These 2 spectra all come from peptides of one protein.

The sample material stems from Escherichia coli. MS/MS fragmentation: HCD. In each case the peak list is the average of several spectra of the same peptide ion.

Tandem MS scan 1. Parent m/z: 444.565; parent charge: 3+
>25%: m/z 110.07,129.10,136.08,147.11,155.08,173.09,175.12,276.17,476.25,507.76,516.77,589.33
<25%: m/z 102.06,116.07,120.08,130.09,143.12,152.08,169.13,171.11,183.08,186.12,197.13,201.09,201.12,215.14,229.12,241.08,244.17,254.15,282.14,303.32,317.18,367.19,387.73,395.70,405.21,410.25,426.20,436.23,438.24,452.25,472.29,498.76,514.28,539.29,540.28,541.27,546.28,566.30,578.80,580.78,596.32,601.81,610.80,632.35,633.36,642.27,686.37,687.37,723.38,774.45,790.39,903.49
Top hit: EAVEEGKIAETR
Probability correct: 0.99
Also possible: none found
Interpreted peaks:
- 175.12: y1 +R
- 276.17: y2 +T
- 405.21: y3 +E
- 476.25: y4 +A
- 589.33: y5 +I
- 774.45: y7 +GK
- 387.73: y7++
- 903.49: y8 +E
- 452.25: y8++
- 516.77: y9++ +E
- 566.30: y10++ +V
- 201.09: b2 +EA
- 507.76: y9-H2O++
- 183.08: b2-H2O
- 282.14: b3-H2O
- 102.06: a1
- 173.09: a2
- 143.12: internal AV-CO
- 171.11: internal AV
- 186.12: internal GK
- 201.12: internal VE-CO
- 229.12: internal VE

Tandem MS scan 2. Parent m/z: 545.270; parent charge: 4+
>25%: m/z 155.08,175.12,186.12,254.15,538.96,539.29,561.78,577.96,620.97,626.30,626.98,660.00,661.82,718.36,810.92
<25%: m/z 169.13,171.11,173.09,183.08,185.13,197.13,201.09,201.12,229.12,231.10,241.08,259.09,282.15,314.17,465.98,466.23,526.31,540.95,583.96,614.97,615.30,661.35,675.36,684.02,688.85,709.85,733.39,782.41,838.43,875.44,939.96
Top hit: EAVEEGKIAETRFENYHR
Probability correct: 0.98
Also possible: none found
Interpreted peaks:
- 175.12: y1 +R
- 561.78: y8++
- 626.30: y9++ +E
- 661.82: y10++ +A
- 718.36: y11++ +I
- 782.41: y12++ +K
- 810.92: y13++ +G
- 540.95: y13+++
- 875.44: y14++ +E
- 583.96: y14+++
- 939.96: y15++ +E
- 626.98: y15+++
- 660.00: y16+++ +V
- 201.09: b2 +EA
- 709.85: y11-NH3++
- 183.08: b2-H2O
- 282.15: b3-H2O
- 838.43: b8-H2O
- 173.09: a2
- 171.11: internal AV
- 185.13: internal IA
- 186.12: internal GK
- 201.12: internal VE-CO
- 229.12: internal VE
- 231.10: internal ET
- 241.08: internal EE-H2O
- 259.09: internal EE
- 314.17: internal IAE

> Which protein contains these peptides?
Small ribosomal subunit biogenesis GTPase RsgA (rsgA, P39286).

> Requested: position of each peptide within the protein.
EAVEEGKIAETR (314-325), EAVEEGKIAETRFENYHR (314-331).

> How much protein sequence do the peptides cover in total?
18 of its 350 residues (5%).